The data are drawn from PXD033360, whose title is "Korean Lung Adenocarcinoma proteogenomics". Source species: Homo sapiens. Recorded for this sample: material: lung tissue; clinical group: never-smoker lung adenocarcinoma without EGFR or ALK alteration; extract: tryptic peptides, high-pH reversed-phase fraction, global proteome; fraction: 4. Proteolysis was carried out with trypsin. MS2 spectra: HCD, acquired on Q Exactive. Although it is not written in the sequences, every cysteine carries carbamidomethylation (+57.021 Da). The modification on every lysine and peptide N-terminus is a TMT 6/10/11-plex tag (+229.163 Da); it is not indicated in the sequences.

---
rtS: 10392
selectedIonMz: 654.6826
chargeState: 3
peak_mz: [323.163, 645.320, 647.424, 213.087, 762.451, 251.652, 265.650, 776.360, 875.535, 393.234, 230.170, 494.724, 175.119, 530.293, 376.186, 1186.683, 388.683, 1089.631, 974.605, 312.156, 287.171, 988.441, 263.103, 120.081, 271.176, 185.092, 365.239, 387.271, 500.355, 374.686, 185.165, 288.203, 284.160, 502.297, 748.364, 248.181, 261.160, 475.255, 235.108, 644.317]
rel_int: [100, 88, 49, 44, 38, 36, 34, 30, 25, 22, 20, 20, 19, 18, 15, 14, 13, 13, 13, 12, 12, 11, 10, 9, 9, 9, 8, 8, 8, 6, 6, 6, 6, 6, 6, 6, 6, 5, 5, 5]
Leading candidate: YHDMPDVIDFLVLR (confidence 99%)
Chemical formula: C88[13C]4H141N20[15N]O24S; Calculated monoisotopic mass: 1961.0284 Da; Intensity explained: 90%; Bonds covered: 13 of 13; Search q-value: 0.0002; Neutral mass: 1961.026 Da; Residues the ladder does not order: none
Peaks accounted for: 323.163 -> b3++, 645.320 -> b3, 647.424 -> y5, 213.087 -> int(PD), 762.451 -> y6, 265.650 -> b2++, 776.360 -> b4, 875.535 -> y7, 393.234 -> b1, 230.170 -> whole tag, 494.724 -> b6++, 175.119 -> y1, 530.293 -> b2, 376.186 -> int(IDF), 1186.683 -> y10, 388.683 -> b4++, 1089.631 -> y9, 974.605 -> y8, 312.156 -> int(PDV), 988.441 -> b6, 263.103 -> int(DF), 120.081 -> immonium F, 271.176 -> y2-NH3, 185.092 -> int(PD-CO), 365.239 -> a1, 387.271 -> y3, 500.355 -> y4, 288.203 -> y2, 502.297 -> a2, 748.364 -> a4, 261.160 -> int(FL), 475.255 -> int(VIDF), 235.108 -> int(DF-CO)